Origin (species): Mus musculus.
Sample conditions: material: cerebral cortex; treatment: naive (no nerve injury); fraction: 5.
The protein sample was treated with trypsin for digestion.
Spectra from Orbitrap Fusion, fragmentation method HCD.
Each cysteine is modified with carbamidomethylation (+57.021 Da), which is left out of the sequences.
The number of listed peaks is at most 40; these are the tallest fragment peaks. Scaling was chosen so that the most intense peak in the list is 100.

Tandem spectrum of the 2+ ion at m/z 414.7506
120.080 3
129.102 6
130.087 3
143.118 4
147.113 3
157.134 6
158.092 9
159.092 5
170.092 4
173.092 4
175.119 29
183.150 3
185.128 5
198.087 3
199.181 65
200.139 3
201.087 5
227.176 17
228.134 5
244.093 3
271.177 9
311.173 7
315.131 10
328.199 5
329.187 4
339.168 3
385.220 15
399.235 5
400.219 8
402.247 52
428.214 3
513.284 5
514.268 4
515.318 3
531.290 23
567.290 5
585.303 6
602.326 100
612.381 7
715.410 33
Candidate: ILAEGGIR - high
Mods: none | Formula: C36H65N11O11 | Mass error: +0.2 ppm | Intensity explained: 82% | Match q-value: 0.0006 | Source protein: Mitochondrial uncoupling protein 4 (Slc25a27, Q9D6D0)
Assigned peaks:
- internal LA-CO, 157.134
- y1-NH3, 158.092
- internal AE-CO, 173.092
- y1, 175.119
- internal LA, 185.128
- a2, 199.181
- internal AE, 201.087
- b2, 227.176
- internal GGI, 228.134
- internal EGG, 244.093
- y2-NH3, 271.177
- internal AEGG, 315.131
- y3-NH3, 328.199
- y4-NH3, 385.220
- y4, 402.247
- y5-NH3, 514.268
- y5, 531.290
- y6-NH3, 585.303
- y6, 602.326
- y7, 715.410